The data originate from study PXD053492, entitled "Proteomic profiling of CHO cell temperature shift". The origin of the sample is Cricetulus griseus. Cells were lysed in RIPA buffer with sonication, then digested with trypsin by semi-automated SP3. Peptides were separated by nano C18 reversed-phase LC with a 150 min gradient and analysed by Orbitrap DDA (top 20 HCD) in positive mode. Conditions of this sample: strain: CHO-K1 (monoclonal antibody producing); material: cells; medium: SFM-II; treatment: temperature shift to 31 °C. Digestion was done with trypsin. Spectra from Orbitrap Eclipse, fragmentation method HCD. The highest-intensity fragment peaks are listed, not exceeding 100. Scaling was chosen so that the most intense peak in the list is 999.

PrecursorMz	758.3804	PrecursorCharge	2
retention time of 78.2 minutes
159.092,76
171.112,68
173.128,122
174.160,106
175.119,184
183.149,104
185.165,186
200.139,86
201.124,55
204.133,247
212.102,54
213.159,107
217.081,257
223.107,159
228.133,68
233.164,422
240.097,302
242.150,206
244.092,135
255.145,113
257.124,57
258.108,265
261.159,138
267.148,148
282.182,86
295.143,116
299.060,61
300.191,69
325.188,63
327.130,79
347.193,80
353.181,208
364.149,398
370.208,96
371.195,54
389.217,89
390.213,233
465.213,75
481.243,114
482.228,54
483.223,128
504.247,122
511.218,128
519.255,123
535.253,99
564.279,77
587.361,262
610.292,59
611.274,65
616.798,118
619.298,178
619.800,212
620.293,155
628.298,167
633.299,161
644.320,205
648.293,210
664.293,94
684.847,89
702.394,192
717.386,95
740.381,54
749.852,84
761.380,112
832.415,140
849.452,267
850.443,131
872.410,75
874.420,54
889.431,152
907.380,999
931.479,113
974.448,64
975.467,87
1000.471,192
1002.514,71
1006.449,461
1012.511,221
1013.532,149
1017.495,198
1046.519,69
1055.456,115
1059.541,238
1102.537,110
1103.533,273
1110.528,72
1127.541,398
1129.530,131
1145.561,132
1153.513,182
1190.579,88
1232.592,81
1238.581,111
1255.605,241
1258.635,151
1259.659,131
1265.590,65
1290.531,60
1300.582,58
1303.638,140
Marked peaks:
y2	204.133
y3	390.213
y4	519.255
y5	648.293
y6	761.380
y7	889.431
y8	1017.495
y9	1145.561
y10	1258.635
b2	258.108
b3	371.195
y7-NH3	872.410
y8-NH3	1000.471
y9-H2O	1127.541
y9-H2O²⁺	564.279
y11-H2O²⁺	684.847
b2-H2O	240.097
b3-H2O	353.181
b4-H2O	481.243
b4-NH3	482.228
b7-H2O	850.443
p-NH3²⁺	749.852
QLQ internal	370.208
imm(W)	159.092
Proposed peptide: EQLQQQIEEWGK
Match probability: 90%
Modifications: none
Elemental formula: C66H102N18O23
Calculated mass: 1514.7365 Da
Error: +6.4 ppm
Explained intensity: 25%
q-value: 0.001
Neutral mass: 1514.746 Da
Another precursor seems to contribute: FLQDYFDGNLKR/2 at m/z 758.38, with y1 175.119, b2 261.159, b3 389.217, b4 504.247, y5 587.361, y7 849.452, y8 1012.511, y10 1255.605